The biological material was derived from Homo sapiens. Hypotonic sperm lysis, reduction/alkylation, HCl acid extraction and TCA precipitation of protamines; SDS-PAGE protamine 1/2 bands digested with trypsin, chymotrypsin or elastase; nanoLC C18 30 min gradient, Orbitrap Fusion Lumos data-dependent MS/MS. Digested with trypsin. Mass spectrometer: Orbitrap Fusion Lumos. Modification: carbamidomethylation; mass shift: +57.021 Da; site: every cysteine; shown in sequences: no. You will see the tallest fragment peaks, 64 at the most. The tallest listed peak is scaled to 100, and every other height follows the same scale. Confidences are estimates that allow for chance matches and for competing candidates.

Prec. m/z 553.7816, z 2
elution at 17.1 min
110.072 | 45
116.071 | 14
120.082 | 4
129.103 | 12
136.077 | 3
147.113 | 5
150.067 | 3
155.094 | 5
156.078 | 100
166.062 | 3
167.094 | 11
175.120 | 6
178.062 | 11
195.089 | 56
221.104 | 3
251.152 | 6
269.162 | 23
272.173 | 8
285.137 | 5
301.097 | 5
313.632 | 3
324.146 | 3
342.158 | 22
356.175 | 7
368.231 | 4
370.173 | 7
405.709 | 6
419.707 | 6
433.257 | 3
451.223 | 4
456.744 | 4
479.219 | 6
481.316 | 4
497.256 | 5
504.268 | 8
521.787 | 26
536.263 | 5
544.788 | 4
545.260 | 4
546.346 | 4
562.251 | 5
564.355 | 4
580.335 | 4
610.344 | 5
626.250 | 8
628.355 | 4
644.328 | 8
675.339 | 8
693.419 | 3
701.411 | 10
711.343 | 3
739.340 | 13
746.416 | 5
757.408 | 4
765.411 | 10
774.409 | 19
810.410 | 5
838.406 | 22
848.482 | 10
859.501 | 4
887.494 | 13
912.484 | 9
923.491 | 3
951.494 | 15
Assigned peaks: 156.078 (y(1)) | 269.162 (y(2)) | 368.231 (y(3)) | 481.316 (y(4)) | 628.355 (y(5)) | 765.411 (y(6)) | 912.484 (y(7)) | 456.744 (y(7) 2+) | 195.089 (b(2)) | 342.158 (b(3)) | 479.219 (b(4)) | 626.250 (b(5)) | 313.632 (b(5) 2+) | 739.340 (b(6)) | 370.173 (b(6) 2+) | 838.406 (b(7)) | 419.707 (b(7) 2+) | 951.494 (b(8)) | 251.152 (y(2)-H2O) | 564.355 (y(5)-CH4SO) | 701.411 (y(6)-CH4SO) | 848.482 (y(7)-CH4SO) | 324.146 (b(3)-H2O) | 675.339 (b(6)-CH4SO) | 774.409 (b(7)-CH4SO) | 887.494 (b(8)-CH4SO) | 167.094 (a(2)) | 451.223 (a(4)) | 711.343 (a(6)) | 810.410 (a(7)) | 923.491 (a(8)) | 521.787 (p-CH4SO 2+) | 285.137 (int HF) | 497.256 (int HM(+15.99)IV) | 545.260 (int FHM(+15.99)I) | 110.072 (immonium H) | 120.082 (immonium F)
Peptide call: GHFHM(+15.99)IVIH, probability 0.99
Chemical formula: C51H75N15O11S
Monoisotopic mass: 1105.5491 Da
Matched intensity: 77%
Bond coverage: 7 of 8
Protein match: Semenogelin-2 (SEMG2, Q02383)
Taxon: Homo sapiens
Measured neutral mass: 1105.549 Da
Peptide ends: one end was not made by the enzyme
Residues the ladder does not order: G1-H2